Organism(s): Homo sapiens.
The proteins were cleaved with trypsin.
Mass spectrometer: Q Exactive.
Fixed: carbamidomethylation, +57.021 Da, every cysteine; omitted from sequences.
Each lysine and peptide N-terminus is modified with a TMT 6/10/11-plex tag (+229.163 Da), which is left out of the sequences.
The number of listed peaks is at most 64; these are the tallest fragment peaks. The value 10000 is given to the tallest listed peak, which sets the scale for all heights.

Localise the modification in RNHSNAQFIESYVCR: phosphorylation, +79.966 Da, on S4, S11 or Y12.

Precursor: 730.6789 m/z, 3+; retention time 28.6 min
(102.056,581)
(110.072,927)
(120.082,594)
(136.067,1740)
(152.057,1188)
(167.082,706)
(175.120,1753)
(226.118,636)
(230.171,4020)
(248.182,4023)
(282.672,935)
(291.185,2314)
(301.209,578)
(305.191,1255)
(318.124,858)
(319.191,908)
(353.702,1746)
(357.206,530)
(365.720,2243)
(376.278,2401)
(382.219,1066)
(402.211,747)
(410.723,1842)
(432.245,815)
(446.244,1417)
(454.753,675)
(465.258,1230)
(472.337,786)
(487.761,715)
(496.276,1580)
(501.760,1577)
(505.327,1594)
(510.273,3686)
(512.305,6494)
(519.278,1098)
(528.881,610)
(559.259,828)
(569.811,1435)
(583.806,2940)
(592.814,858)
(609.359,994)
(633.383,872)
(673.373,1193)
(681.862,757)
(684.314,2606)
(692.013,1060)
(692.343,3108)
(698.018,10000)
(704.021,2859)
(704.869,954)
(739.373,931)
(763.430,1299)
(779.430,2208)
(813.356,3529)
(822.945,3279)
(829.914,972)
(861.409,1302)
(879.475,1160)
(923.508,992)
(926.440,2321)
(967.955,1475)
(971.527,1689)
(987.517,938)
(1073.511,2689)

RNHS(ph)NAQFIESYVCR, with S4 as the site. y5 at 684.314, y6 at 813.356 and y8 at 1073.511 can be matched with the modification on S4, but not with it on S11. The fragment evidence, y5 at 684.314, y6 at 813.356 and y8 at 1073.511, agrees with S4 but not with Y12.

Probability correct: 0.99
Labelled peaks: 175.120 (y1) | 684.314 (y5) | 813.356 (y6) | 926.440 (y7) | 1073.511 (y8) | 319.191 (b3^2+) | 559.259 (b7^2+) | 318.124 (y2-NH3) | 353.702 (b4-H3PO4^2+) | 410.723 (b5-H3PO4^2+) | 446.244 (b6-H3PO4^2+) | 510.273 (b7-H3PO4^2+) | 583.806 (b8-H3PO4^2+) | 704.869 (b10-H3PO4^2+) | 829.914 (b12-H3PO4^2+) | 698.018 (parent-H3PO4^3+) | 102.056 (immonium E) | 110.072 (immonium H) | 120.082 (immonium F) | 230.171 (tag ion)